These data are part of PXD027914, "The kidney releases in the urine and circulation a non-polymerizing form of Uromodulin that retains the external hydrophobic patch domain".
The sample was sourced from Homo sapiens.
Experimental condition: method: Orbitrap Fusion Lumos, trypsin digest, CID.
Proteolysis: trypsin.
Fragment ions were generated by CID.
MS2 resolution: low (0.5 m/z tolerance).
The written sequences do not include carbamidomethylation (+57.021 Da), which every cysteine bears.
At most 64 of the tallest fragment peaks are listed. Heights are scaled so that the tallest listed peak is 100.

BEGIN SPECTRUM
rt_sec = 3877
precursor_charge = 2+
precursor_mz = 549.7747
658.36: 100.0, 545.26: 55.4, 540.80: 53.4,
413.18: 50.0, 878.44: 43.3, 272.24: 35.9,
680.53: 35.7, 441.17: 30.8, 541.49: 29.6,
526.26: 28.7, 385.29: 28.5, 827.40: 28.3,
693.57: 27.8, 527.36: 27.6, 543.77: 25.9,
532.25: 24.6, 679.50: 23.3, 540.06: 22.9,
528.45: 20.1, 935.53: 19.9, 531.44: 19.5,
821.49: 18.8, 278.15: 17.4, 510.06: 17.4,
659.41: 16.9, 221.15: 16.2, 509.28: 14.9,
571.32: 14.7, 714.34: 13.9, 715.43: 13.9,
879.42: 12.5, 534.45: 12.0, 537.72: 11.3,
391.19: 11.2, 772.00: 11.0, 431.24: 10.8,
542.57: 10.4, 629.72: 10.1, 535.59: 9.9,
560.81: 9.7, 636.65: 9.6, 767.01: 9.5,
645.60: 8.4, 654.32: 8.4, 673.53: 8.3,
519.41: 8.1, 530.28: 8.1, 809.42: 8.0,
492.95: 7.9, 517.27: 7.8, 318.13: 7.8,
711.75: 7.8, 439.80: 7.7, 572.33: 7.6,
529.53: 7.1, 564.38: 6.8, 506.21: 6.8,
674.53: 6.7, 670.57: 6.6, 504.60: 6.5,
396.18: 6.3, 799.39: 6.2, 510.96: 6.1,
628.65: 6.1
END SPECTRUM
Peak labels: 272.24 y2+ +PR, 385.29 y3+ +L, 545.26 y4+ +C, 658.36 y5+ +L, 821.49 y6+ +Y, 878.44 y7+ +G, 439.80 y7++, 935.53 y8+ +G, 221.15 b2+ +YG, 278.15 b3+ +G, 441.17 b4+ +Y, 714.34 b6+ +LC, 827.40 b7+ +L, 809.42 b7-H2O+, 526.26 a5+, 799.39 a7+, 540.80 parent-H2O++, 659.41 y5+ isotope, 879.42 y7+ isotope
Sequence: YGGYLCLPR [0.99]
Modified residues: only the fixed ones
Error: +1.9 ppm
Explained intensity: 47%
Cleavages seen: 7 of 8
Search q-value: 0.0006
Protein match: EGF-containing fibulin-like extracellular matrix protein 2 (EFEMP2, O95967)
Location: 75-83
Cleavage: one end was not made by the enzyme